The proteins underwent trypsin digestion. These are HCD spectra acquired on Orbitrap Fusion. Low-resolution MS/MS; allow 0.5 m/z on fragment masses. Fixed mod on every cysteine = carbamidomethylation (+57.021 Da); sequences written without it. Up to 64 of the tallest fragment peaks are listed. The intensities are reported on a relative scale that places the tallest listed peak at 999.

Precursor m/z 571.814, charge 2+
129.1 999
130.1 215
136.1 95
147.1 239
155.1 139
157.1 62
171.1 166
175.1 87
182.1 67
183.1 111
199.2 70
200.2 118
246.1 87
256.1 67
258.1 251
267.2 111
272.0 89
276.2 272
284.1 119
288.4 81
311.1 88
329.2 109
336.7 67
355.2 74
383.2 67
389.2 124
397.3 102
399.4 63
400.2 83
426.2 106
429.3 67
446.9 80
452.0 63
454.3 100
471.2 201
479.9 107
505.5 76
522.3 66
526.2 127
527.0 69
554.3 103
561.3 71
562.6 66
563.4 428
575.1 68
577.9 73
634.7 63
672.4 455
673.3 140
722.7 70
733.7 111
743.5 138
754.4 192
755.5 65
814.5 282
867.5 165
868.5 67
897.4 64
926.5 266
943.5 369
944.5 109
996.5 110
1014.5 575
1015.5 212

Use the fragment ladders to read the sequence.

For the precursor at m/z 571.814 in charge state 2+, the neutral mass is 1141.613 Da.

y ladder as read from the C-terminus, with water plus a proton (19.018) as the base:
y1 147.1: +128.1 = K/Q
y2 276.2: +129.1 = E
y3 389.2: +113.0 = L/I
y5 672.4: +283.2 = tentatively P + W, order unknown
y6 743.5: +71.1 = A
y7 814.5: +71.0 = A
y8 943.5: +129.0 = E
y9 1014.5: +71.0 = A
Step from the final y ion to the whole peptide (MH+): 128.1 = K/Q

The b ladder begins at 1.007 (a proton) and is read from the N-terminus:
b2 200.2: +199.2 = tentatively A + K/Q, order unknown
b3 329.2: +129.0 = E
b4 400.2: +71.0 = A
b5 471.2: +71.0 = A
b7 754.4: +283.2 = tentatively P + W, order unknown
b8 867.5: +113.1 = L/I
b9 996.5: +129.0 = E
Between the last b ion and the whole peptide (MH+ - H2O): 128.1 = K/Q

Putting the steps together: (K/Q)AEAA[283.2 Da]LE(K/Q). This is not a full sequence. Any L could be I.

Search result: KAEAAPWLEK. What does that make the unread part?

The gap of 283.2 is PW, calculated 283.132.
Total: 1141.613 Da calculated, 1141.613 Da from the precursor.

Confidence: 99%
Marked peaks: 129.1 y1-H2O; 1014.5 y9; 672.4 y5; 943.5 y8; 814.5 y7; 276.2 y2; 926.5 y8-NH3; 258.1 y2-H2O; 147.1 y1; 1015.5 y9 M+1; 471.2 b5; 754.4 b7; 867.5 b8; 673.3 y5 M+1; 743.5 y6; 389.2 y3; 200.2 b2; 183.1 b2-NH3; 996.5 b9; 329.2 b3; 944.5 y8 M+1; 454.3 b5-NH3; 311.1 b3-H2O; 400.2 b4; 868.5 b8 M+1; 336.7 y5++; 182.1 b2-H2O; 383.2 b4-NH3; 755.5 b7 M+1